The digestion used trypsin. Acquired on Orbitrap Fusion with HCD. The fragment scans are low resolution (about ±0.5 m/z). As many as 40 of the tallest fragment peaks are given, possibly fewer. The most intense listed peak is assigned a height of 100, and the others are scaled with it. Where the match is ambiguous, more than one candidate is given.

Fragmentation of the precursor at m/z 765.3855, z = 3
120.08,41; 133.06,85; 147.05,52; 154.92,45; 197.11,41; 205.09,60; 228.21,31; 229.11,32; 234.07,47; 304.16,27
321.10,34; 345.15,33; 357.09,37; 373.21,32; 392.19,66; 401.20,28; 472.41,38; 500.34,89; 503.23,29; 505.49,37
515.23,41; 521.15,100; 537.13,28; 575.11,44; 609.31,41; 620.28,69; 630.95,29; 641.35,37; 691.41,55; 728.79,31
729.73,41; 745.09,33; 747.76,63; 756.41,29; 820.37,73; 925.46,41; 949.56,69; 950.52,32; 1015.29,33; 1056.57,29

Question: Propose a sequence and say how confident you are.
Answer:
1. FGVPVPAGFAAMTVEEAVEASSK 99%

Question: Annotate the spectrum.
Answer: 147.05 y1, 234.07 y2, 321.10 y3, 392.19 y4, 521.15 y5, 620.28 y6, 691.41 y7, 820.37 y8, 949.56 y9, 575.11 y11(2+), 205.09 b2, 304.16 b3, 401.20 b4, 500.34 b5, 503.23 y5-18, 925.46 b10-18, 728.79 b15-18(2+), 120.08 immonium F, 950.52 y9 13C